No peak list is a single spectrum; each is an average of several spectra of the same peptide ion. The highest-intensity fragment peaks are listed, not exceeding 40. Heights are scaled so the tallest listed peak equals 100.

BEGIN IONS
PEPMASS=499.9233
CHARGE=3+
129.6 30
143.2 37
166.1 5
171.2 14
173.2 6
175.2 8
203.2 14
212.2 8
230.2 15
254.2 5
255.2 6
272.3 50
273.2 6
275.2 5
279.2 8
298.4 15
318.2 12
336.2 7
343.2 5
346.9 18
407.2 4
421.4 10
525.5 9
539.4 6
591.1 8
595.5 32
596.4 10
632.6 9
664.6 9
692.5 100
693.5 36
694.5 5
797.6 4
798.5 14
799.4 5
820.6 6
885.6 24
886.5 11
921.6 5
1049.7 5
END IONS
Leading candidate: AVM[Oxidation]MGATKPPPEPR [85%]; or AVMM[Oxidation]GATKPPPEPR [15%]
Formula: C64H108N18O19S2
Cleavages seen: 9 of 13
Fragment annotation for the leading candidate:
143.2  a2
171.2  b2
175.2  y1
254.2  y2-H2O
255.2  y2-NH3
272.3  y2
298.4  y5 2+
318.2  b3
346.9  y6 2+
525.5  y10 2+
591.1  y11 2+
595.5  y5
596.4  y5 iso1
664.6  y12 2+
692.5  y6
693.5  y6 iso1
820.6  y7
885.6  b9-H2O
886.5  b9-H2O iso1
921.6  y8
1049.7  y10

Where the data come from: Sample source (organism): Zea mays. Frag. method: HCD. The fragment scans are low resolution (about ±0.5 m/z).